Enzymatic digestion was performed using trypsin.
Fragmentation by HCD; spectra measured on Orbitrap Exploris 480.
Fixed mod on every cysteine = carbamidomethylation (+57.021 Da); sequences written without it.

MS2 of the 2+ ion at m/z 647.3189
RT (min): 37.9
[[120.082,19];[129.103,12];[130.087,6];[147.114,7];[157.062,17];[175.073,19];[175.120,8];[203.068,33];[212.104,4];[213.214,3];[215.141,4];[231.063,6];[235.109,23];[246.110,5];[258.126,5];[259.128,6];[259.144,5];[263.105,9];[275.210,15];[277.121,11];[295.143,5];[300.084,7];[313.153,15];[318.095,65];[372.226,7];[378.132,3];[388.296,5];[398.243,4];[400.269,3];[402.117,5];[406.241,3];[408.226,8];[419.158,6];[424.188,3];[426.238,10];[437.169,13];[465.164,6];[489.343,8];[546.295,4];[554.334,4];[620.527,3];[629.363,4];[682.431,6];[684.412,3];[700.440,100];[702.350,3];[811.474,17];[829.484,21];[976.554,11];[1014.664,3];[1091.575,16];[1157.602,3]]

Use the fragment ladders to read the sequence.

From precursor m/z 647.3189 and charge 2+, the neutral mass comes to 1292.623 Da.

Starting from water plus a proton (19.018), the y series reads from the C-terminus:
y1 147.114: +128.096 = K
y2 275.210: +128.096 = K
y3 388.296: +113.086 = L/I
y4 489.343: +101.047 = T
y6 700.440: +211.097 = possibly N + P
y7 829.484: +129.044 = E
y8 976.554: +147.070 = F
y9 1091.575: +115.021 = D
Last y ion to whole peptide (MH+): 202.06 = possibly D + S

Stepping through the b ions from the N-terminus, beginning from a proton (1.007):
b2 203.068: +202.061 = possibly A + M, or D + S
b3 318.095: +115.027 = D
b4 465.164: +147.069 = F

That gives [202.061]DFE[211.097]TLKK; these steps do not settle the rest. Read L as L or I.

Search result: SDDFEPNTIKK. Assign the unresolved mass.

SD weighs 202.059, for the gap of 202.061.
PN weighs 211.096, for the gap of 211.097.
Whole peptide: calculated 1292.625 Da, measured 1292.623.

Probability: 99%
What each peak is:
  120.082 immonium F
  129.103 y_1-H2O
  130.087 y_1-NH3
  147.114 y_1
  175.073 a_2
  203.068 b_2
  212.104 internal PN
  215.141 internal TI
  231.063 internal DD
  235.109 internal DF-CO
  263.105 internal DF
  275.210 y_2
  277.121 internal FE
  295.143 internal PNT-H2O
  300.084 b_3-H2O
  313.153 internal PNT
  318.095 b_3
  378.132 internal DDF
  388.296 y_3
  406.241 y_7-H2O²⁺
  426.238 internal PNTI
  437.169 a_4
  465.164 b_4
  489.343 y_4
  546.295 y_9²⁺
  554.334 internal PNTIK
  682.431 y_6-H2O
  700.440 y_6
  811.474 y_7-H2O
  829.484 y_7
  976.554 y_8
  1091.575 y_9